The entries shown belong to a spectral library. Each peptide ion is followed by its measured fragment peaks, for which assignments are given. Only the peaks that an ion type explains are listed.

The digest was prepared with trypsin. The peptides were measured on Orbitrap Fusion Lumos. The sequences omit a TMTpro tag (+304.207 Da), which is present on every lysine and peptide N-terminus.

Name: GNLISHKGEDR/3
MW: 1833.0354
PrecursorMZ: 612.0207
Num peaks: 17
175.119 999 y1
290.146 593 y2
305.216 148 intact tag
476.211 245 y4
476.278 365 b2
561.365 141 a3
566.810 139 y7 2+
589.366 443 b3
606.016 243 precursor-H2O 3+
606.346 613 precursor-NH3 3+
623.348 229 y8 2+
702.448 290 b4
772.953 460 b9 2+
789.482 304 b5
908.517 146 y5
1132.604 585 y7
1245.687 208 y8
Assignment confidence: 0.99

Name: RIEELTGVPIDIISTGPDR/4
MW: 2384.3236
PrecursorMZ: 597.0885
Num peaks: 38
175.119 97 y1
183.149 71 PI-CO internal
201.123 41 IS internal
211.144 32 PI internal
273.118 12 y2-NH3
305.215 13 intact tag
307.649 11 y6-H2O 2+
326.170 421 PID internal
370.172 60 y3-NH3
387.198 47 y3
416.745 21 b4 2+
427.192 67 y4-NH3
444.219 193 y4
473.288 18 b5 2+
523.811 55 b6 2+
545.266 170 y5
552.322 585 b7 2+
601.856 999 b8 2+
614.288 29 y6-H2O
615.274 26 y6-NH3
632.298 590 y6
650.384 79 b9 2+
706.925 76 b10 2+
727.372 18 y7-H2O
728.361 14 y7-NH3
745.381 205 y7
755.437 14 b11-H2O 2+
764.437 835 b11 2+
815.455 14 b4-NH3
820.979 63 b12 2+
832.486 13 b4
858.467 37 y8
973.490 114 y9
1086.604 19 b7-NH3
1103.638 132 b7
1174.710 99 a8
1202.703 149 b8
1527.873 34 b11
Assignment confidence: 0.99